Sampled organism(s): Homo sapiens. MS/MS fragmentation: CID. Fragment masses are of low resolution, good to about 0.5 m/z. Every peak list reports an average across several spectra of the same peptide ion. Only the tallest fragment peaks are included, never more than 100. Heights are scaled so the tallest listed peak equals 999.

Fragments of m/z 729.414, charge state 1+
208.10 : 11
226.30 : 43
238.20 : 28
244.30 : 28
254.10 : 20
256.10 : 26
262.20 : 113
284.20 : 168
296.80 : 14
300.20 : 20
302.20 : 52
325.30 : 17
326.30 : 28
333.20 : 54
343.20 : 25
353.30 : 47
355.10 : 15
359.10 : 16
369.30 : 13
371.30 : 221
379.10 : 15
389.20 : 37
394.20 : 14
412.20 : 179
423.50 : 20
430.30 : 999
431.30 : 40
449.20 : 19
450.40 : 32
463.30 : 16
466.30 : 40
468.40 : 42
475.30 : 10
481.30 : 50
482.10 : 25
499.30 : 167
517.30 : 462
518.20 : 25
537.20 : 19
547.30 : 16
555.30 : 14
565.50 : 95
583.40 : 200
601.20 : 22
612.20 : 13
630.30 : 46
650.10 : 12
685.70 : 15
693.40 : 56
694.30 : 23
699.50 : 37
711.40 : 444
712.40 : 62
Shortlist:
1) VLSPADK 0.99
Modified residues: none
Elemental formula: C32H56N8O11
Backbone bonds with an ion: 4 of 6
Protein: Hemoglobin subunit alpha (HBA1, P69905)
Taxon: Homo sapiens
Annotated peaks: 262.20 y2; 412.20 y4-H2O; 430.30 y4; 431.30 y4 iso1; 499.30 y5-H2O; 517.30 y5; 518.20 y5 iso1; 565.50 b6-H2O; 583.40 b6; 711.40 precursor-H2O